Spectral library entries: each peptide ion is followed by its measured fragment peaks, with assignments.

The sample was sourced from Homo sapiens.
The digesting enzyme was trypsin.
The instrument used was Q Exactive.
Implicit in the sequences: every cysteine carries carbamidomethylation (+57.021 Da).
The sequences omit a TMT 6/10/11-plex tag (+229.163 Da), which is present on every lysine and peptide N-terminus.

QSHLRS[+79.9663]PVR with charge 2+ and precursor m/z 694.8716
110.071;126 "Imm-H"
115.010;107
120.653;105
121.873;101
158.136;116
159.133;110
160.044;85
160.952;129
165.077;92
175.118;321 "y1"
209.047;97
212.103;88
230.170;318 "tag ion"
248.181;102
265.132;93
330.234;99 "a1"
358.227;220 "b1"
371.240;234 "y3"
373.823;99
460.765;136 "b6-H3PO4^2"
567.831;174
582.319;210 "b3"
615.867;270
624.871;927
627.274;101
628.362;108
637.369;429
645.881;999 "prec-H3PO4^2"
654.890;145
658.936;105
683.361;116
818.778;100
831.421;113
851.503;116 "b5"
899.464;125
1007.141;109
1048.722;112
1091.615;228
1133.630;108
1151.682;183
1396.191;133
P(correct): 99%